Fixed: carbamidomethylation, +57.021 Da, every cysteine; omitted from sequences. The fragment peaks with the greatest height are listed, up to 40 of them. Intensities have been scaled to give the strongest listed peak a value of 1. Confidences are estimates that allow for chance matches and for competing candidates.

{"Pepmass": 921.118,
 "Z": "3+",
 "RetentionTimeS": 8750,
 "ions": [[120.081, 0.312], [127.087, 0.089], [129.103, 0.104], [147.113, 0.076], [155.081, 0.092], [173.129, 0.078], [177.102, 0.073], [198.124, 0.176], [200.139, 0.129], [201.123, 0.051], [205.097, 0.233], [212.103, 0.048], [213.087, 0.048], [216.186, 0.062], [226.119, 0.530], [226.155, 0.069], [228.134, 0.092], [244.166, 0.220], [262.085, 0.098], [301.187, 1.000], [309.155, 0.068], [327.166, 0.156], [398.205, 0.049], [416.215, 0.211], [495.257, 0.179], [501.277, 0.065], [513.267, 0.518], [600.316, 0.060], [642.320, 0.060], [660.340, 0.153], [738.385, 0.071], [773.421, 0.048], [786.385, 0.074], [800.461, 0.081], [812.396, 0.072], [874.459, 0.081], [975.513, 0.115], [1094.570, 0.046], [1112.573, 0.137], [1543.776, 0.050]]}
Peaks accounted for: 120.081: imm. F | 127.087: int. GP-CO | 129.103: y1-H2O | 147.113: y1 | 155.081: int. GP | 177.102: a2 | 198.124: int. PQ-CO | 205.097: b2 | 213.087: int. PN(+0.98) | 226.119: int. PQ | 226.155: y2-H2O | 244.166: y2 | 262.085: int. TC | 301.187: y3 | 309.155: int. PQT-H2O | 327.166: int. PQT | 398.205: y4-H2O | 416.215: y4 | 513.267: y5 | 660.340: y6 | 773.421: y7 | 874.459: y8 | 975.513: y9 | 1094.570: y10-H2O | 1112.573: y10
Candidate: FGVPQTGGNTCVANFVHTTIFPN(+0.98)GPK
P(correct): 90%
Calculated mass: 2760.3330 Da
Explained intensity: 80%
Cleavages seen: 11 of 25
Organism: Proteus mirabilis
Observed mass: 2760.332 Da
Order taken from the database: F1-G2, V3-V16

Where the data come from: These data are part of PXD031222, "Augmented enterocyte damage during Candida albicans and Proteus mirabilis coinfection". The study covers Candida albicans and Proteus mirabilis HI4320. Recorded for this sample: strain: HI4320; medium: KBM cell culture medium; treatment: none (unconditioned medium); time: 5 h. Proteolysis: trypsin. Data were collected on Q Exactive HF.